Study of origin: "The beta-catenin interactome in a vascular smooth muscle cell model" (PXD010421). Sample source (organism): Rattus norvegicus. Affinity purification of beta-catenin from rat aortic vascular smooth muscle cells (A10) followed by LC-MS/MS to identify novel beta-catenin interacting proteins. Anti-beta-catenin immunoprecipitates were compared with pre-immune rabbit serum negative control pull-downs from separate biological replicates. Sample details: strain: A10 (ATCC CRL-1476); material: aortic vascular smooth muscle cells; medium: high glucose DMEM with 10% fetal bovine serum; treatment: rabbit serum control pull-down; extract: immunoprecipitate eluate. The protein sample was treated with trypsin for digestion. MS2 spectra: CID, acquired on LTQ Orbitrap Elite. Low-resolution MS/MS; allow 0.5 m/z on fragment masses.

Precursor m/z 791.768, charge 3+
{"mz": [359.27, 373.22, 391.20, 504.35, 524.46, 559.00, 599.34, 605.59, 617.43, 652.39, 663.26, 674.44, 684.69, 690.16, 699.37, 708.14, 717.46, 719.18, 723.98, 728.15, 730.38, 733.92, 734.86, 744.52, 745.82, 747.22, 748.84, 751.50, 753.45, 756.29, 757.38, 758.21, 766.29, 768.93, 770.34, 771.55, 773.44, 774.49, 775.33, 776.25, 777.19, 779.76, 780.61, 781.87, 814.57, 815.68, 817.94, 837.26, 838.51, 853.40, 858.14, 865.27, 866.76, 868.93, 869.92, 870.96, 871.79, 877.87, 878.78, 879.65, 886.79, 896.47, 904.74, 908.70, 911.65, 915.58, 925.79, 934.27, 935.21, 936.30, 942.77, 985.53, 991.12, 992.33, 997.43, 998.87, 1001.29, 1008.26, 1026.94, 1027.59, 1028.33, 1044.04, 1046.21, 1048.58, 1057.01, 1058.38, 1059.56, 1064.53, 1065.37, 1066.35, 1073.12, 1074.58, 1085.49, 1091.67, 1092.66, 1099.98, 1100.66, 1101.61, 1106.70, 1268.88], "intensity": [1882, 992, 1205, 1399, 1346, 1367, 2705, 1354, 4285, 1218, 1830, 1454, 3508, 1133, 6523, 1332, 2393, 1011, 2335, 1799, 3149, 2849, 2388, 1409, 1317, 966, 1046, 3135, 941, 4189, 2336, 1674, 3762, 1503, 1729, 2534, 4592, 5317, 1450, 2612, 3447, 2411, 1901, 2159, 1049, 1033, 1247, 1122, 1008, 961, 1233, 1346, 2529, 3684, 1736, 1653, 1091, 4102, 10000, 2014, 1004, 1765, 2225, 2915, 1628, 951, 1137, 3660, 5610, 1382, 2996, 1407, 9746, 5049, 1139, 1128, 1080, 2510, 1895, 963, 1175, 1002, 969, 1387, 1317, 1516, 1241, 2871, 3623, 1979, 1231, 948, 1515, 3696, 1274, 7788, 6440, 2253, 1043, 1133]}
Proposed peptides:
#1 TAAFLLPILSQIYADGPGE(cam)ALR, 60%
#2 TAAFLLPILSQIYAD(cam)GPGEALR, 5%
#3 other, 35%
The doubt is over which residue is modified.
Neutral mass: 2372.282 Da
Ions assigned under the best match:
359.27: y(3)
373.22: b(4)-H2O
391.20: b(4)
504.35: b(5)
599.34: b(6)-H2O
617.43: b(6)
699.37: y(6)
717.46: y(13)++
756.29: y(7)
757.38: y(7) isotope
878.78: y(16)++
886.79: b(17)++
1008.26: b(19)++
1027.59: b(10)
1065.37: y(19)++
1099.98: b(21)++
1268.88: b(12)